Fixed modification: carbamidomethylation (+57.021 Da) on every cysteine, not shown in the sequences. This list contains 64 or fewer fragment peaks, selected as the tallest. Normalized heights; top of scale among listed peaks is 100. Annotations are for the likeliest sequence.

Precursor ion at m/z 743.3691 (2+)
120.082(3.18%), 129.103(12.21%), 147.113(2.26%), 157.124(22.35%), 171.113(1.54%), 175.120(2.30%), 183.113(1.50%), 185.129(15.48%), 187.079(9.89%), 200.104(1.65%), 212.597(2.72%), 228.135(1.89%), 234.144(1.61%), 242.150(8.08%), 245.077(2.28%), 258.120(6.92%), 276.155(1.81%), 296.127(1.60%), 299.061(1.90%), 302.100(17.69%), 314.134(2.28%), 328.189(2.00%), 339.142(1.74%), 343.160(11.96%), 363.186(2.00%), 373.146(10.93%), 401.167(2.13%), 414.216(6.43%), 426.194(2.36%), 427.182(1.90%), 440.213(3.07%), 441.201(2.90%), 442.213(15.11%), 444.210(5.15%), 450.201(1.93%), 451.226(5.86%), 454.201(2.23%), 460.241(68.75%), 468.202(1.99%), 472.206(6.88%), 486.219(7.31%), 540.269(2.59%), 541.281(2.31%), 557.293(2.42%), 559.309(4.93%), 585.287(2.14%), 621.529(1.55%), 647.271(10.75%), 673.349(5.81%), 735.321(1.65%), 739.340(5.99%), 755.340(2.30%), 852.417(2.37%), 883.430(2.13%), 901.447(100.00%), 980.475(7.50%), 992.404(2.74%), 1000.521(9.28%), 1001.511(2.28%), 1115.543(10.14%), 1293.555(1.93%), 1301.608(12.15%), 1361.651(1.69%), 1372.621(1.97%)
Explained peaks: y1 at 147.113, y2 at 276.155, y3 at 363.186, y4 at 460.241, y5 at 559.309, y6 at 673.349, y8 at 901.447, y8 2+ at 451.226, y9 at 1000.521, y10 at 1115.543, y12 at 1301.608, b2 at 185.129, b3 at 242.150, b5 at 486.219, b6 at 585.287, y1-H2O at 129.103, y8-H2O at 883.430, a6 at 557.293, internal ED at 245.077, internal GED at 302.100, internal PSE at 314.134, internal GEDV at 401.167, internal EDVP at 441.201, internal VPMN at 442.213
Top candidate: LAGEDVPMNVPSEK
Assignment confidence: 99%
Mods: none; Theoretical neutral mass: 1484.7181 Da; Intensity explained: 66%; Bond coverage: 11 of 13; Species: Brucella abortus; Precursor neutral mass: 1484.724 Da; Residues the ladder does not order: L1-A2, P7-M8

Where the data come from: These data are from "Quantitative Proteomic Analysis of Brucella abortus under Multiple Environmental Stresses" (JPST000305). The origin of the sample is Brucella abortus. Experimental condition: strain: 104-M; material: cells. Cleaved with trypsin. The instrument was Q Exactive.